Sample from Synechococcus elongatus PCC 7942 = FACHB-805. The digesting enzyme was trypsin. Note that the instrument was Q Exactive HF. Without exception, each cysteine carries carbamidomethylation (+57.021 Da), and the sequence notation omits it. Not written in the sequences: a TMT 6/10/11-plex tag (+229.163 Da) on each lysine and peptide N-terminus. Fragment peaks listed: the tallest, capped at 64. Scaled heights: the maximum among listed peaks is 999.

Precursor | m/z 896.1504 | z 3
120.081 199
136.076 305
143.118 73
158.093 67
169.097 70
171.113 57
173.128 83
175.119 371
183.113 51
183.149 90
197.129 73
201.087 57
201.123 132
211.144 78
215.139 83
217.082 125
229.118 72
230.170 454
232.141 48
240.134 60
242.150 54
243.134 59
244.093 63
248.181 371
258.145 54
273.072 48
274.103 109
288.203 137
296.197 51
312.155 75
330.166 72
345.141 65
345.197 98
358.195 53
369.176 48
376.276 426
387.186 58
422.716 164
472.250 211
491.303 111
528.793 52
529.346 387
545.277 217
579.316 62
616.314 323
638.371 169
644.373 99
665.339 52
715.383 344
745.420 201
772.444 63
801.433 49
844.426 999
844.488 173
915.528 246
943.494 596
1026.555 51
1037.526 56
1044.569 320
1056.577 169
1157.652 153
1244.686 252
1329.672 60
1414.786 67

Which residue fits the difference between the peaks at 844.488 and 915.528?
The residue mass of alanine (A) is 71.037, which matches the gap of 71.040.

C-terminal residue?
Arginine, i.e. R.

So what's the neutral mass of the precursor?
2685.429 Da, from (m/z − 1.00728) × 3.

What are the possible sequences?
AEDAVEVLTDGLSIEAVTDQIIR
Est. probability: 0.99
Could also be: none found

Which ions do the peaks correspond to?
844.426 (b6), 943.494 (b7), 230.170 (whole tag), 529.346 (y4), 175.119 (y1), 715.383 (b5), 616.314 (b4), 1044.569 (y9), 1244.686 (y11), 915.528 (y8), 545.277 (b3), 745.420 (y6), 844.488 (y7), 1056.577 (b8), 1157.652 (y10), 288.203 (y2), 201.123 (internal LS), 217.082 (internal TD), 274.103 (internal TDG), 644.373 (y5), 215.139 (internal LT), 173.128 (internal LS-CO), 312.155 (internal LTD-H2O), 143.118 (internal AV-CO), 197.129 (internal LT-H2O), 229.118 (internal VE), 330.166 (internal LTD), 1414.786 (y13), 158.093 (y1-NH3), 345.141 (internal TDQ), 244.093 (internal DQ), 1329.672 (b11), 240.134 (internal GLS-H2O), 243.134 (internal IE), 387.186 (internal LTDG), 171.113 (internal AV), 201.087 (internal EA), 258.145 (internal GLS), 242.150 (internal QI), 1026.555 (y9-H2O), 183.113 (internal LS-H2O)

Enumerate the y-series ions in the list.
y1, y2, y4, y5, y6, y7, y8, y9, y10, y11 and y13.

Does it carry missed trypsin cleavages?
Missed sites: 0.

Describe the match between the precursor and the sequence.
Compared with the calculated m/z (896.1498), the error amounts to +0.7 ppm.